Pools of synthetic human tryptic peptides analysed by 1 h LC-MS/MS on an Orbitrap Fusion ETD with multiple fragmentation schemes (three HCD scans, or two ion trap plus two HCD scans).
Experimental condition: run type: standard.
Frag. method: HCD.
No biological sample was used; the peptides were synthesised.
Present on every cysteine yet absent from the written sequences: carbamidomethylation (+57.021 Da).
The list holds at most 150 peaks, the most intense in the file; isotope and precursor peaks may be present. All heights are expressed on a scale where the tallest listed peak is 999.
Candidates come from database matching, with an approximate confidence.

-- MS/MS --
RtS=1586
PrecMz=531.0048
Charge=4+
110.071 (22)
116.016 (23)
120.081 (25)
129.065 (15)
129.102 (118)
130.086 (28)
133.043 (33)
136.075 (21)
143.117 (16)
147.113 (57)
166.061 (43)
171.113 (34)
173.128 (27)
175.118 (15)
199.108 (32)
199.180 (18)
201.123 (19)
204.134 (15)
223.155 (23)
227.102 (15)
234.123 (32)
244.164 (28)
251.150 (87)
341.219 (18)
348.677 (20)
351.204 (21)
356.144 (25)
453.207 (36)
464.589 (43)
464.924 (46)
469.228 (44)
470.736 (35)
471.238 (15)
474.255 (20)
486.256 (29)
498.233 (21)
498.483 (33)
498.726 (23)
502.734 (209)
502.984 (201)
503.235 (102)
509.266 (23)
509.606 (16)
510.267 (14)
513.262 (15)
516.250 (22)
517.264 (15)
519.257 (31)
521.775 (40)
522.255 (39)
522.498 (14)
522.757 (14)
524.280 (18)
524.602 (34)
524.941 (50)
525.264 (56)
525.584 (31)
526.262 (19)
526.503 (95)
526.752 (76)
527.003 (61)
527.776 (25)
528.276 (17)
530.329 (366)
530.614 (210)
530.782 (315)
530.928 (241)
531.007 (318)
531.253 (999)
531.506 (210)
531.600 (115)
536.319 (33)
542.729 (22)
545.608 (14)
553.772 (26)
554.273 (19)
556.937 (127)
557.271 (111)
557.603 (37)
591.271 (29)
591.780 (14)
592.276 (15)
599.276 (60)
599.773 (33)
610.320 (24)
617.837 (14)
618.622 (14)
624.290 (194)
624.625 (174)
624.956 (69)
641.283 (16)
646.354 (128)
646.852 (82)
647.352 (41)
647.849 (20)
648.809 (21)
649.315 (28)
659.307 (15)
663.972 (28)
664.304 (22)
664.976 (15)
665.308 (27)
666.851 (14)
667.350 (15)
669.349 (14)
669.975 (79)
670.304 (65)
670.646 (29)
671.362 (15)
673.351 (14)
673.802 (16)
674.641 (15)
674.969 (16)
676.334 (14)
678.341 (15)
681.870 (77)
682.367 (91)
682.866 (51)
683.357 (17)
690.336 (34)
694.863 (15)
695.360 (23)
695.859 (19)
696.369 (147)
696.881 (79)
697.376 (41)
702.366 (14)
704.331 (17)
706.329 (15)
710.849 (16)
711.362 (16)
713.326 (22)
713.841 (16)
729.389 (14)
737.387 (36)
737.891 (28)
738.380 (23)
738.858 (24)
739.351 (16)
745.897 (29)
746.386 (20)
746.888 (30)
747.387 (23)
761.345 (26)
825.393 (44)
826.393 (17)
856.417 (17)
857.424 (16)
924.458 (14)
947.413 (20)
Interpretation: IHSDSRPFPCVECGKGFK [0.99]
Mods: only the fixed ones
Formula: C92H141N27O27S2
Monoisotopic mass: 2119.9932 Da
Error: -1.4 ppm
Explained intensity: 35%
Neutral mass: 2119.990 Da
Order taken from the database: S3-D4, S5-R6, P7-F8, G14-K15, G16-F17
Peak identities: [(110.071, "immonium H"), (120.081, "immonium F"), (129.102, "y1-18"), (130.086, "y1-17"), (133.043, "immonium C(cam)"), (147.113, "y1"), (223.155, "a2"), (251.150, "b2"), (348.677, "b6^2+"), (351.204, "y3"), (453.207, "b4"), (470.736, "b8^2+"), (471.238, "b8^2+ 13C"), (502.734, "y17^4+"), (502.984, "y17^4+ 13C"), (503.235, "y17^4+ 13C2"), (519.257, "b9^2+"), (526.503, "p-18^4+"), (526.752, "p-17^4+"), (527.003, "p-17^4+ 13C"), (531.007, "p^4+"), (536.319, "y5"), (556.937, "y14^3+"), (557.271, "y14^3+ 13C"), (557.603, "y14^3+ 13C2"), (591.271, "y10^2+"), (599.276, "b10^2+"), (599.773, "b10^2+ 13C"), (624.290, "y16^3+"), (624.625, "y16^3+ 13C"), (624.956, "y16^3+ 13C2"), (648.809, "b11^2+"), (649.315, "b11^2+ 13C"), (669.975, "y17^3+"), (670.304, "y17^3+ 13C"), (678.341, "b6-18"), (704.331, "b12-18^2+"), (713.326, "b12^2+"), (825.393, "y7"), (826.393, "y7 13C"), (924.458, "y8")]